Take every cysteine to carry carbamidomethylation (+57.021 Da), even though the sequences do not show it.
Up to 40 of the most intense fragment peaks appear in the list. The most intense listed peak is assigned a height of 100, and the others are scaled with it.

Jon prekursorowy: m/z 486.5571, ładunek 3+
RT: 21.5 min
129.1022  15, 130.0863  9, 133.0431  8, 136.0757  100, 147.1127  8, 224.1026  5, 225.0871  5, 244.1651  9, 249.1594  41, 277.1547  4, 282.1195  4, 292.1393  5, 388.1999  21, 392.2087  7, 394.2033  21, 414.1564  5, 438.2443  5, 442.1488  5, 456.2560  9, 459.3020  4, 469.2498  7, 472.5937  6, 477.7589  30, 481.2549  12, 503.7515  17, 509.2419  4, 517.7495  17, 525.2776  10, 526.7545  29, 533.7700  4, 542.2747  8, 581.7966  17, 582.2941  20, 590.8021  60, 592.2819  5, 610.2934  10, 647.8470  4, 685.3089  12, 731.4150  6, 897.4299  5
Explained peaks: y1 147.1127 | y2 244.1651 | y4 438.2443 | y5 525.2776 | y6 685.3089 | b4 509.2419 | b5 610.2934 | y1-H2O 129.1022 | y1-NH3 130.0863 | b5-H2O 592.2819 | a4 481.2549 | a5 582.2941 | internal-SGH 282.1195 | internal-GHP 292.1393 | internal-CSGH 442.1488 | immonium C(cam) 133.0431 | immonium Y 136.0757
Top candidate: (+43.01)-TVHQTYCSGHPK, probability 0.80; another sequence or form, probability 0.20
Observed mass: 1456.649 Da

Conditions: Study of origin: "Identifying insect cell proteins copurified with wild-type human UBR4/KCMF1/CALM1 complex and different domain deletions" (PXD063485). Species of origin: Trichoplusia ni. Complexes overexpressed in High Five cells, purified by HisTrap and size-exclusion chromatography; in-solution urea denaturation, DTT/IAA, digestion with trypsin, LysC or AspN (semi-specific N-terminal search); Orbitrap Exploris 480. The sample: strain: High Five cells; material: purified recombinant human UBR4/KCMF1/CALM1 complex with copurified insect proteins; extract: HisTrap affinity and size-exclusion purification. For digestion, trypsin was used. Mass spectrometer: Orbitrap Exploris 480. Fragmentation method: HCD.